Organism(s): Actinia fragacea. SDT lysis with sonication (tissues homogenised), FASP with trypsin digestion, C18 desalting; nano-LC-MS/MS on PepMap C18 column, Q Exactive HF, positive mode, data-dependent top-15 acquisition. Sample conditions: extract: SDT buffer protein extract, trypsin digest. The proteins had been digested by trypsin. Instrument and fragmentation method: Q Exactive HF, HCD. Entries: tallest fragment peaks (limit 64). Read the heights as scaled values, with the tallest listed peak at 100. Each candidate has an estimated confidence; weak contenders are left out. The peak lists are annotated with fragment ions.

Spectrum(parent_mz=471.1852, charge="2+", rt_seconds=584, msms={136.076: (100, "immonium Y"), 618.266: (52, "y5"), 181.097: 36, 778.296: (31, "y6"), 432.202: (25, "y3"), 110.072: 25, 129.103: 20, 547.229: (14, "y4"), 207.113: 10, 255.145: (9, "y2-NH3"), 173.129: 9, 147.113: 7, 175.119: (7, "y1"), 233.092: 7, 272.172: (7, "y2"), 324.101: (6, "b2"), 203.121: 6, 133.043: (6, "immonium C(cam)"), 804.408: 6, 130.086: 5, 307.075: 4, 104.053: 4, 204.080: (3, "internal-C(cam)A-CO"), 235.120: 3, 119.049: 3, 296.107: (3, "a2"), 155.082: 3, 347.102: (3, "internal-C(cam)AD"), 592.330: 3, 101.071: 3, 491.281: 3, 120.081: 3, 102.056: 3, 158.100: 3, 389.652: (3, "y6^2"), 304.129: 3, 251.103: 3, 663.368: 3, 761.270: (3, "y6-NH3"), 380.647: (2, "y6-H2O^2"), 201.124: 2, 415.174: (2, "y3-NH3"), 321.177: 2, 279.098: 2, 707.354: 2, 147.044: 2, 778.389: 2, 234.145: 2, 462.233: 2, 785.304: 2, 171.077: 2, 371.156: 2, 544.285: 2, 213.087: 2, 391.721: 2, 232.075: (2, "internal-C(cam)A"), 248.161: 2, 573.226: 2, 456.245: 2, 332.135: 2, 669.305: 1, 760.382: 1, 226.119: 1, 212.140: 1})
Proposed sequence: YC(cam)ADC(cam)PR
Est. probability: 0.99
Formula: C37H56N12O13S2 | Monoisotopic mass: 940.3531 Da | Matched intensity: 57% | Cleavages seen: 6 of 6 | From protein: Sushi, von Willebrand factor type A, EGF and pentraxin domain-containing protein 1-like (LOC116304347, A0A6P8IUS3) | Observed mass: 940.356 Da